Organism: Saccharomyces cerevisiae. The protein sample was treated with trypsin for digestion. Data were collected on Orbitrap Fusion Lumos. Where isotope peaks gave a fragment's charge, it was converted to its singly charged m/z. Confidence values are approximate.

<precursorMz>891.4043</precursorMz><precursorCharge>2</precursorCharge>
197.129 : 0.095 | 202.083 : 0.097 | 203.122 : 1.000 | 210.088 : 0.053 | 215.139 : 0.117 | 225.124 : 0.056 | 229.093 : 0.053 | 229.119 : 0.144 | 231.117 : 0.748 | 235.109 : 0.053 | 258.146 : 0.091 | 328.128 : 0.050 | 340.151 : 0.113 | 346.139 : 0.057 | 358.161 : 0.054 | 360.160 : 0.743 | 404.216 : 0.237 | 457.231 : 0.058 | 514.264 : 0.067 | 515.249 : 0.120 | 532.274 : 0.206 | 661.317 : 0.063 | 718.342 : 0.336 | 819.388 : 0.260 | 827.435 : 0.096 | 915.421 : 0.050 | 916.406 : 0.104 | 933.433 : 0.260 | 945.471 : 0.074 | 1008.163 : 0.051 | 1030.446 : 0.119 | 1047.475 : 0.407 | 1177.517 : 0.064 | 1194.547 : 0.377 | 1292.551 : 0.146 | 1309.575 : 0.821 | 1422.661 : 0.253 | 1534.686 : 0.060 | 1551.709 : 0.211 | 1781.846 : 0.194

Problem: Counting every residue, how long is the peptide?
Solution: It contains 16 residues.

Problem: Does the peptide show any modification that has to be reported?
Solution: None to report.

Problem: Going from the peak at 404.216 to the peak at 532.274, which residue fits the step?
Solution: gap=128.058; residue=glutamine (Q); residue mass=128.059

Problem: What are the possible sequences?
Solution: MVEIDFNNTGEQGAEK
Estimated confidence: near certain
Runners-up: -

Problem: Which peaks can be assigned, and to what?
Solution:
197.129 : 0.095 unknown | 202.083 : 0.097 unknown | 203.122 : 1.000 a2 | 210.088 : 0.053 unknown | 215.139 : 0.117 unknown | 225.124 : 0.056 unknown | 229.093 : 0.053 int. NN | 229.119 : 0.144 int. VE | 231.117 : 0.748 b2 | 235.109 : 0.053 unknown | 258.146 : 0.091 y2-H2O | 328.128 : 0.050 unknown | 340.151 : 0.113 int. EID-H2O | 346.139 : 0.057 unknown | 358.161 : 0.054 int. EID | 360.160 : 0.743 b3 | 404.216 : 0.237 y4 | 457.231 : 0.058 int. VEID | 514.264 : 0.067 y5-H2O | 515.249 : 0.120 y5-NH3 | 532.274 : 0.206 y5 | 661.317 : 0.063 y6 | 718.342 : 0.336 y7 | 819.388 : 0.260 y8 | 827.435 : 0.096 unknown | 915.421 : 0.050 y9-H2O | 916.406 : 0.104 y9-NH3 | 933.433 : 0.260 y9 | 945.471 : 0.074 unknown | 1008.163 : 0.051 unknown | 1030.446 : 0.119 y10-NH3 | 1047.475 : 0.407 y10 | 1177.517 : 0.064 y11-NH3 | 1194.547 : 0.377 y11 | 1292.551 : 0.146 y12-NH3 | 1309.575 : 0.821 y12 | 1422.661 : 0.253 y13 | 1534.686 : 0.060 y14-NH3 | 1551.709 : 0.211 y14 | 1781.846 : 0.194 unknown

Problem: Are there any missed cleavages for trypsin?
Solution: No, none.

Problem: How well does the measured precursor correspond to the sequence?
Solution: A theoretical m/z of 891.4042 puts the error at +0.2 ppm.

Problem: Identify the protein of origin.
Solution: Ribosome biogenesis protein BMS1 (BMS1, Q08965), residues 496 to 511.